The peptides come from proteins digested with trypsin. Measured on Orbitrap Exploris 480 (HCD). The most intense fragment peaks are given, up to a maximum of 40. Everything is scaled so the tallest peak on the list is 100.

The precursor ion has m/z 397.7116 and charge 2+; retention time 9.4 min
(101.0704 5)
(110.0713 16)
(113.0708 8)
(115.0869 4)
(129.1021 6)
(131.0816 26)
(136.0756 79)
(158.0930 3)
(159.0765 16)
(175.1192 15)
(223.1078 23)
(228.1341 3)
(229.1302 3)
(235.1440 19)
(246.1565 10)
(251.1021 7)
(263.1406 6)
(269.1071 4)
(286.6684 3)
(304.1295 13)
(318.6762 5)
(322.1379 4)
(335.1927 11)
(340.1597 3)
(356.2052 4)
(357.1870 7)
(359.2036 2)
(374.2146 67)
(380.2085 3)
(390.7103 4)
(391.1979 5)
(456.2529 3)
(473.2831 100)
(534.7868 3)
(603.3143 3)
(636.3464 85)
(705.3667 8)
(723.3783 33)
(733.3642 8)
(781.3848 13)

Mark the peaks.
- y1 +R, 175.1192
- y2 +A, 246.1565
- y3 +Q, 374.2146
- y4 +V, 473.2831
- y5 +Y, 636.3464
- y5^2+, 318.6762
- y6 +S, 723.3783
- b2 +AS, 159.0765
- b3 +Y, 322.1379
- y1-NH3, 158.0930
- y2-NH3, 229.1302
- y3-H2O, 356.2052
- y3-NH3, 357.1870
- y4-NH3, 456.2529
- y6-H2O, 705.3667
- b3-H2O, 304.1295
- a2, 131.0816
- internal SY-CO, 223.1078
- internal VQ, 228.1341
- internal YV-CO, 235.1440
- internal SY, 251.1021
- internal YV, 263.1406
- internal YVQ, 391.1979
- imm(Q), 101.0704
- imm(Y), 136.0756

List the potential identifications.
ASYVQAR
Confidence: secure, 99%

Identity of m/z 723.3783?
Ion y6 is the peak at m/z 723.3783: the last 6 residues (SYVQAR), charge 1+.